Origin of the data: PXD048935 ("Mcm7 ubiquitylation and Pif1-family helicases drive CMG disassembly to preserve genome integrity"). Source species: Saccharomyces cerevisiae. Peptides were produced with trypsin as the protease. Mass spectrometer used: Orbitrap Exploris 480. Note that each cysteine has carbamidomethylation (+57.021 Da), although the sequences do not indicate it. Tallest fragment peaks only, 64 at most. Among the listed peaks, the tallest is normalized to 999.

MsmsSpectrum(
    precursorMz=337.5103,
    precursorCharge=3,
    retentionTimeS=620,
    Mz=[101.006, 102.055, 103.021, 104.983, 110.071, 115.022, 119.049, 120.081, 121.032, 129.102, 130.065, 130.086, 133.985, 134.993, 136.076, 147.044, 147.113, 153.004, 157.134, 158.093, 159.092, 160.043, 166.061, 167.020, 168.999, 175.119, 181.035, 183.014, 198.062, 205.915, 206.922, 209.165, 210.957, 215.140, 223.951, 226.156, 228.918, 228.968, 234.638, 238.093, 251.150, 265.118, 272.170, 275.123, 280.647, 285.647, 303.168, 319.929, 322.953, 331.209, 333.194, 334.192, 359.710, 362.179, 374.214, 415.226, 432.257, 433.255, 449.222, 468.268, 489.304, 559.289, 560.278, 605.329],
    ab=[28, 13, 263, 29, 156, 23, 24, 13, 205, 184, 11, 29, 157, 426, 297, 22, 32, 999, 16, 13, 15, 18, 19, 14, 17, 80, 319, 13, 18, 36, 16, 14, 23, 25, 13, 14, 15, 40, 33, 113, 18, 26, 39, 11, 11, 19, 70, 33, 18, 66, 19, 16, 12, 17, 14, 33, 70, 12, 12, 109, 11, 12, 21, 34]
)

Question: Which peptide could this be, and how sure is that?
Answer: YEIHHGVR, very strong

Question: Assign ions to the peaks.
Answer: 102.06 [immonium E], 110.07 [immonium H], 136.08 [immonium Y], 158.09 [y1-NH3], 175.12 [y1], 234.64 [y4^2+], 265.12 [a2], 303.17 [y5^2+], 331.21 [y3], 359.71 [y6^2+], 415.23 [y7-H2O^2+], 468.27 [y4], 605.33 [y5]

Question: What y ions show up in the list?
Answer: y1, y3, y4, y5 and y6.

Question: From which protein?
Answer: Heat shock protein 104 (HSP104, P31539), residues 359 to 366.

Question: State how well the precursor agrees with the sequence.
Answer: -0.3 ppm, based on a calculated m/z of 337.5104.